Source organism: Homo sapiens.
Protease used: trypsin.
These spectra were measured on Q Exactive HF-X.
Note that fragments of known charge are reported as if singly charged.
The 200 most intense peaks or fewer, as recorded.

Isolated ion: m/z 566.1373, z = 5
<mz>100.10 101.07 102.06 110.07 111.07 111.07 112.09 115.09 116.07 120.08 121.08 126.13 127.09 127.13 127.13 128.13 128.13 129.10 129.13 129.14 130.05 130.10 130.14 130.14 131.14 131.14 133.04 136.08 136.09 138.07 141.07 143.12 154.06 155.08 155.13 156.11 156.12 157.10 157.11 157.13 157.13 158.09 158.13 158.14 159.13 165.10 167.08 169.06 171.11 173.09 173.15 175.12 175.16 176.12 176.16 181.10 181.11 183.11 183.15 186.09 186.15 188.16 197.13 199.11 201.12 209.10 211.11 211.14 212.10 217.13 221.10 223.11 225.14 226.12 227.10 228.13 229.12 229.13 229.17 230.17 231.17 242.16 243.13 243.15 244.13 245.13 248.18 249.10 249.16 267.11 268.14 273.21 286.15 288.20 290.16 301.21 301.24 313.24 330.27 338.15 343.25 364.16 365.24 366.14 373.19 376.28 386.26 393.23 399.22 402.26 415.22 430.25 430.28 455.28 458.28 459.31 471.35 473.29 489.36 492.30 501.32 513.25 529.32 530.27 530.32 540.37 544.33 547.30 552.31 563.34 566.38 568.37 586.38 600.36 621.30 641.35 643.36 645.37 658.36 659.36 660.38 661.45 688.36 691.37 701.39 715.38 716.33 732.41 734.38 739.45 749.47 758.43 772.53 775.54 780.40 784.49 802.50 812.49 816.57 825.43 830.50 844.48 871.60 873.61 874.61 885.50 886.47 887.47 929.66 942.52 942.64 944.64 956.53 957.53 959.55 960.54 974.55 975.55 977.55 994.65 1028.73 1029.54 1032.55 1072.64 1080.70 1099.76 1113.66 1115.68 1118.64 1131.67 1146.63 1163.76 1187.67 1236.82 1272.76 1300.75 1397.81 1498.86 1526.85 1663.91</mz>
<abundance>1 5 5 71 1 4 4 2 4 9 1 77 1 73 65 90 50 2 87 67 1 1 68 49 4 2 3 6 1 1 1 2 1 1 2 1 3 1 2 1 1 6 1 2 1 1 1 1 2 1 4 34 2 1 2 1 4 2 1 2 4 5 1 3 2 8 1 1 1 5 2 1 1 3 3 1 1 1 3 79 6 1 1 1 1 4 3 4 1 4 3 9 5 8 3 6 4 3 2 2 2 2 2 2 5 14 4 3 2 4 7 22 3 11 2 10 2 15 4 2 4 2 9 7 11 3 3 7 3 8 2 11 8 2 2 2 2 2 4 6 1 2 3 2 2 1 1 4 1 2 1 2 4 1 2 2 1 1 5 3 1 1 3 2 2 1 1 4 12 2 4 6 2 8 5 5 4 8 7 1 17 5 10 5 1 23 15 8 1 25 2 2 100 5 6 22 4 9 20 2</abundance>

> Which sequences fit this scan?
[TMT6plex]-AEVEGK[TMT6plex]DLPEHAVLK[TMT6plex]M[Oxidation]K[TMT6plex] [99%]

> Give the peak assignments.
E immonium 102.06, H immonium 110.07, H immonium 13C 111.07, tag reporter 126.13, tag reporter 127.13, tag reporter 127.13, tag reporter 128.13, tag reporter 128.13, tag reporter 129.13, tag reporter 129.14, tag reporter 130.14, tag reporter 130.14, tag reporter 131.14, tag reporter 131.14, whole tag 230.17, whole tag 13C 231.17, a1 273.21, b1 301.21, internal EHA 338.15, internal PEH 364.16, y1 376.28, a2 402.26, b2 430.25, y2-CH4SO 459.31, a3 501.32, b3 529.32, internal GK[TMT6plex]D 530.32, internal EGK[TMT6plex] 544.33, internal K[TMT6plex]DL 586.38, b4 658.36, internal EGK[TMT6plex]D 659.36, b5 715.38, y3-CH4SO 816.57, y4-CH4SO 929.66, y5-CH4SO 1028.73, b6 1072.64, y6-CH4SO 1099.76, y6 1163.76, b7 1187.67, y7-CH4SO 1236.82, a8 1272.76, b8 1300.75, b9 1397.81, a10 1498.86, b10 1526.85, b11 1663.91

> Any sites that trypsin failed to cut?
missed=2; after K6 and K15.

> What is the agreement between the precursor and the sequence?
The theoretical value, m/z 566.1372, yields a relative error of +0.2 ppm.